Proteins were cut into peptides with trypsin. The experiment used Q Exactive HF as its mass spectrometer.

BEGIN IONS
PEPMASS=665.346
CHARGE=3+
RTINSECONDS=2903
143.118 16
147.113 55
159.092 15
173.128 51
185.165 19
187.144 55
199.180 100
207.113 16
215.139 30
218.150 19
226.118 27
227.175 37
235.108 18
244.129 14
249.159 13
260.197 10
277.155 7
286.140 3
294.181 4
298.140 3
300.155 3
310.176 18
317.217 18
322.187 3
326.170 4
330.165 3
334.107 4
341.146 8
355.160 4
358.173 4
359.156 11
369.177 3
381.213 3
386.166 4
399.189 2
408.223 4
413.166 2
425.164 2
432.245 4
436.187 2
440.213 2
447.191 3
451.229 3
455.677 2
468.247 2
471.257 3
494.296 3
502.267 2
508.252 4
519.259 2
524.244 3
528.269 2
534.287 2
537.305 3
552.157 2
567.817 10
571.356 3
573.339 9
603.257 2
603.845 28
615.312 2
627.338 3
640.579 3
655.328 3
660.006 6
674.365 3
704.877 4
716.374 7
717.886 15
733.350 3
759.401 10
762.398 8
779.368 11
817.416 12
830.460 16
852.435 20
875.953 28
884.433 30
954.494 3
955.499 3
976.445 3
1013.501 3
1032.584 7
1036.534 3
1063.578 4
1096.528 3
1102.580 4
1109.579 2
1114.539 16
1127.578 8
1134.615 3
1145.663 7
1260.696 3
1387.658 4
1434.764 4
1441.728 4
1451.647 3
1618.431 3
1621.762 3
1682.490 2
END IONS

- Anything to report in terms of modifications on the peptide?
  Yes, the peptide bears oxidation on M5.

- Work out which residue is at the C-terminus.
  Residue: lysine (K).

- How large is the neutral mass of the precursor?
  1993.016 Da, from (m/z − 1.00728) × 3.

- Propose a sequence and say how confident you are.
  LIADM[Oxidation]SSDIFSRPIDVAK
Reliability: 99%
Not ruled out: nothing close

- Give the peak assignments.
  a2 at 199.180 | y1 at 147.113 | b2 at 227.175 | y16 2+ at 884.433 | y16-CH4SO 2+ at 852.435 | y2 at 218.150 | y3 at 317.217 | y13 2+ at 717.886 | y10 2+ at 573.339 | y9 at 1032.584 | y10 at 1145.663 | int PID at 326.170 | int ADM[Oxidation] at 334.107 | y13 at 1434.764 | y4 at 432.245 | int DVA at 286.140 | int IAD at 300.155 | y12 2+ at 674.365 | y11 at 1260.696 | int IADM[Oxidation] at 447.191

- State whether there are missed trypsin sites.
  There are none.